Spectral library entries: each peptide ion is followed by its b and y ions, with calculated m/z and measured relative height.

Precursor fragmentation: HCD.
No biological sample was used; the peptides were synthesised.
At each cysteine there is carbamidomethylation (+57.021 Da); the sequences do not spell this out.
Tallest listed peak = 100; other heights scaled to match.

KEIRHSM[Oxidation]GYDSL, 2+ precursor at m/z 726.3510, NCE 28
132.102 2 <y1>; 219.134 9 <y2>; 258.145 2 <b2>; 334.161 3 <y3>; 371.229 3 <b3>
449.732 3 <b7 2+>; 527.330 7 <b4>; 554.246 3 <y5>; 559.774 25 <b9 2+>; 597.782 4 <y10 2+>
617.288 100 <b10 2+>; 660.804 45 <b11 2+>; 662.304 9 <y11 2+>; 664.389 9 <b5>; 701.281 2 <y6>
751.421 6 <b6>; 788.313 5 <y7>; 898.456 7 <b7>; 925.372 4 <y8>; 955.478 2 <b8>
1081.473 3 <y9>; 1194.557 6 <y10>; 1323.600 3 <y11>

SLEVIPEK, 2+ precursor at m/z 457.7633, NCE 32
147.113 7 <y1>; 201.123 24 <b2>; 276.155 5 <y2>; 330.166 7 <b3>; 373.208 100 <y3>
429.234 2 <b4>; 486.292 11 <y4>; 585.361 7 <y5>; 714.403 21 <y6>

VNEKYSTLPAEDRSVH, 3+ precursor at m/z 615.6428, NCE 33
156.077 48 <y1>; 214.119 20 <b2>; 249.643 5 <y4 2+>; 255.145 2 <y2>; 307.156 4 <y5 2+>
342.177 2 <y3>; 343.161 10 <b3>; 371.678 2 <y6 2+>; 407.196 3 <y7 2+>; 411.703 1 <b7 2+>
455.723 89 <y8 2+>; 471.256 4 <b4>; 498.278 9 <y4>; 512.265 6 <y9 2+>; 562.788 1 <y10 2+>
606.304 7 <y11 2+>; 613.305 13 <y5>; 634.320 8 <b5>; 687.836 7 <y12 2+>; 721.352 3 <b6>
742.348 18 <y6>; 751.884 6 <y13 2+>; 752.376 4 <b13 2+>; 795.892 2 <b14 2+>; 813.385 27 <y7>
816.405 3 <y14 2+>; 822.399 11 <b7>; 845.426 2 <b15 2+>; 873.426 2 <y15 2+>; 910.438 100 <y8>
935.483 6 <b8>; 1023.522 5 <y9>; 1124.569 3 <y10>; 1211.601 4 <y11>; 1374.665 2 <y12>

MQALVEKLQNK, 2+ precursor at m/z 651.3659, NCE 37
147.113 9 <y1>; 260.106 100 <b2>; 261.156 23 <y2>; 331.143 87 <b3>; 389.214 13 <y3>
429.756 3 <y7 2+>; 444.228 8 <b4>; 486.298 3 <y8 2+>; 502.298 32 <y4>; 521.816 3 <y9 2+>
543.296 1 <b5>; 585.846 1 <y10 2+>; 630.393 24 <y5>; 759.436 31 <y6>; 858.504 32 <y7>
913.518 2 <b8>; 971.588 19 <y8>; 1042.625 31 <y9>; 1170.684 2 <y10>

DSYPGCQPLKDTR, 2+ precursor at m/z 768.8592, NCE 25
175.119 1 <y1>; 276.167 51 <y2>; 366.130 2 <b3>; 391.194 4 <y3>; 509.261 1 <y8 2+>
519.289 2 <y4>; 586.298 100 <y10 2+>; 667.830 16 <y11 2+>; 680.234 1 <b6>; 711.346 24 <y12 2+>
729.425 13 <y6>; 808.293 2 <b7>; 857.484 4 <y7>; 1017.515 2 <y8>; 1074.536 5 <y9>
1146.525 1 <b10>; 1171.589 22 <y10>; 1261.552 25 <b11>

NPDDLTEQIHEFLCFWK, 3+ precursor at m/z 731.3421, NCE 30
147.113 49 <y1>; 212.103 21 <b2>; 333.192 38 <y2>; 442.157 6 <b4>; 480.261 17 <y3>
583.776 43 <y8 2+>; 704.348 10 <y10 2+>; 720.326 78 <b12 2+>; 753.375 11 <y5>; 768.869 28 <y11 2+>
819.393 100 <y12 2+>; 875.935 27 <y13 2+>; 900.444 31 <y6>; 933.448 47 <y14 2+>; 990.962 46 <y15 2+>
1029.486 49 <y7>; 1166.545 57 <y8>; 1279.629 8 <y9>

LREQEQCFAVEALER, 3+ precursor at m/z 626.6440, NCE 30
175.119 19 <y1>; 270.192 7 <b2>; 304.162 8 <y2>; 328.672 4 <b5 2+>; 358.701 3 <y6 2+>
392.701 17 <b6 2+>; 417.246 12 <y3>; 472.716 26 <b7 2+>; 488.283 50 <y4>; 527.294 15 <b4>
546.251 8 <b8 2+>; 581.769 4 <b9 2+>; 617.325 100 <y5>; 656.336 23 <b5>; 716.394 83 <y6>
784.395 36 <b6>; 787.431 88 <y7>; 934.499 40 <y8>; 944.425 34 <b7>; 1091.494 14 <b8>
1094.530 21 <y9>; 1162.531 24 <b9>

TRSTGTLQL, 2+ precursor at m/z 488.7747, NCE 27
132.102 17 <y1>; 258.156 2 <b2>; 260.160 20 <y2>; 302.656 5 <b6 2+>; 359.198 22 <b7 2+>
373.245 3 <y3>; 423.227 13 <b8 2+>; 446.236 3 <b4>; 503.257 6 <b5>; 604.305 81 <b6>
717.389 100 <b7>; 845.448 37 <b8>

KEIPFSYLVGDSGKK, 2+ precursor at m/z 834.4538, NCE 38
147.113 18 <y1>; 258.145 60 <b2>; 275.208 23 <y2>; 332.229 18 <y3>; 371.229 90 <b3>
419.261 85 <y4>; 534.288 20 <y5>; 591.310 100 <y6>; 649.343 5 <y12 2+>; 690.378 63 <y7>
803.462 40 <y8>; 865.445 8 <b7>; 966.525 23 <y9>; 1053.557 45 <y10>; 1200.626 20 <y11>
1297.679 63 <y12>

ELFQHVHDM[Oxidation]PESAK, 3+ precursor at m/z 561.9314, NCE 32
147.113 48 <y1>; 218.150 17 <y2>; 243.134 40 <b2>; 266.142 2 <y5 2+>; 305.182 38 <y3>
339.660 1 <y6 2+>; 390.202 3 <b3>; 397.173 2 <y7 2+>; 434.225 7 <y4>; 446.227 2 <b7 2+>
465.703 30 <y8 2+>; 503.741 5 <b8 2+>; 515.237 30 <y9 2+>; 531.277 57 <y5>; 577.258 6 <b9 2+>
583.767 100 <y10 2+>; 647.796 21 <y11 2+>; 655.320 5 <b5>; 678.313 21 <y6>; 721.330 93 <y12 2+>
733.822 2 <b12 2+>; 754.388 3 <b6>; 769.341 3 <b13 2+>; 777.872 8 <y13 2+>; 793.340 22 <y7>
891.447 1 <b7>; 930.399 31 <y8>; 1029.467 10 <y9>; 1153.510 1 <b9>; 1166.526 5 <y10>

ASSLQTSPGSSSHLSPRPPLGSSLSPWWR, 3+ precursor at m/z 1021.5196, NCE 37
159.076 7 <b2>; 175.119 26 <y1>; 246.108 14 <b3>; 359.193 6 <b4>; 361.198 2 <y2>
487.251 5 <b5>; 588.299 2 <b6>; 644.330 11 <y4>; 691.864 4 <y12 2+>; 731.362 6 <y5>
818.441 15 <y14 2+>; 861.957 19 <y15 2+>; 918.499 14 <y16 2+>; 987.029 13 <y17 2+>; 1018.510 2 <y8>
1030.545 10 <y18 2+>; 1074.061 11 <y19 2+>; 1075.532 7 <y9>; 1117.577 6 <y20 2+>; 1146.088 10 <y21 2+>
1194.614 100 <y22 2+>; 1238.130 27 <y23 2+>; 1258.641 2 <b26 2+>; 1285.669 4 <y11>; 1288.654 44 <y24 2+>
1352.683 17 <y25 2+>; 1382.722 24 <y12>

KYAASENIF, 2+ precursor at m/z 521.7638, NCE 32
166.086 85 <y1>; 279.170 6 <y2>; 292.166 3 <b2>; 363.203 6 <b3>; 434.240 16 <b4>
521.272 92 <b5>; 522.256 28 <y4>; 650.314 27 <b6>; 764.357 100 <b7>; 877.441 27 <b8>